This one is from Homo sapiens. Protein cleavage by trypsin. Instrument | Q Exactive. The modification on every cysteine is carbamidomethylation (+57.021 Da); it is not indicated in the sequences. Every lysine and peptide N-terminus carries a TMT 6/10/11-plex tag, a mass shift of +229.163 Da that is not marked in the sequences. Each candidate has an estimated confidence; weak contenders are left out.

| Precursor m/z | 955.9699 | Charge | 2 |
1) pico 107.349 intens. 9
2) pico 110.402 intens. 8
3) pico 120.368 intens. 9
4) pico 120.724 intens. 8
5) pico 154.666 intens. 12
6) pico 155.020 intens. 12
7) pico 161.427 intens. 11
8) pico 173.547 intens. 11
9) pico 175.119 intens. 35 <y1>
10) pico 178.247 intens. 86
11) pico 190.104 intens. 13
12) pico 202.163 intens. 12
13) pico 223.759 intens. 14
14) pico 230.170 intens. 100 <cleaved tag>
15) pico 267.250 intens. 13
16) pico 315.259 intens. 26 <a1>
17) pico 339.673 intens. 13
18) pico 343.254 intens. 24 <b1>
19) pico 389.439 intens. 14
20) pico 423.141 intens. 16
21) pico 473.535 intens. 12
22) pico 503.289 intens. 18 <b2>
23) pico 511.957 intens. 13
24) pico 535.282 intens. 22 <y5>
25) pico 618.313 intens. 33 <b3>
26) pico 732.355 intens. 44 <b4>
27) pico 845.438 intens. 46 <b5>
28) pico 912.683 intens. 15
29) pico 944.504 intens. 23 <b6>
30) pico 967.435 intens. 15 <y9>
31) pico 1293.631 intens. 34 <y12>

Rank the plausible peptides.
LCDNIVSESESTTAR (confidence 0.99)